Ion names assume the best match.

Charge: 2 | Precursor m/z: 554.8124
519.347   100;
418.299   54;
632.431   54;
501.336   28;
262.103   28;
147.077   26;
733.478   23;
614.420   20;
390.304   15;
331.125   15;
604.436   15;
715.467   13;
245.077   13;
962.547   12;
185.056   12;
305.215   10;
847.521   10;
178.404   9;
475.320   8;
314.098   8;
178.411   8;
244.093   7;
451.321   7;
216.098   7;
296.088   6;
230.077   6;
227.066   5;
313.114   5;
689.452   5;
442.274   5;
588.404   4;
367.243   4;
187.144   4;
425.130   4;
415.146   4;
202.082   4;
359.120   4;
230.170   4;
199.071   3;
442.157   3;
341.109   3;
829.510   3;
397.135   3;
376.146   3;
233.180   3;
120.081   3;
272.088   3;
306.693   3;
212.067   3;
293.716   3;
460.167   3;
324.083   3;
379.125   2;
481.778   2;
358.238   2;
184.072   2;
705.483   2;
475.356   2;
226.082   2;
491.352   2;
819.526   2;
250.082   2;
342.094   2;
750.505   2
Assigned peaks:
147.077: y1 +Q
262.103: y2 +D
376.146: y3 +N
418.299: b1 +(tmtpro)-I
519.347: b2 +T
632.431: b3 +I
733.478: b4 +T
847.521: b5 +N
962.547: b6 +D
244.093: y2-H2O
245.077: y2-NH3
359.120: y3-NH3
460.167: y4-NH3
501.336: b2-H2O
614.420: b3-H2O
715.467: b4-H2O
829.510: b5-H2O
390.304: a1
491.352: a2
604.436: a3
705.483: a4
819.526: a5
202.082: int ND-CO
216.098: int TN
230.077: int ND
313.114: int TND-H2O
331.125: int TND
305.215: whole tag
Rank 1: (tmtpro)-ITITNDQ [almost certain, 99%]
PTMs: a TMTpro tag on the N-terminus; Molecular formula: C41[13C]7H82N10[15N]2O17; Calculated monoisotopic mass: 1107.6096 Da; Matched intensity: 76%; Bonds covered: 6 of 6; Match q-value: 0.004; Protein match: Endoplasmic reticulum chaperone BiP (HSPA5, P11021); Taxon: Homo sapiens; Neutral mass: 1107.610 Da; Specificity: one end was not made by the enzyme

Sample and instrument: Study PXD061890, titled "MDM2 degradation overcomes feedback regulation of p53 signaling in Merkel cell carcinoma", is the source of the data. The sample was obtained from Homo sapiens. Cells lysed in 8 M urea/EPPS, reduced (TCEP), alkylated (iodoacetamide), methanol-chloroform precipitated, trypsin digested, TMT labelled and fractionated; analysed on Orbitrap Fusion Lumos. Protease: trypsin. Spectra from Orbitrap Fusion Lumos, fragmentation method HCD.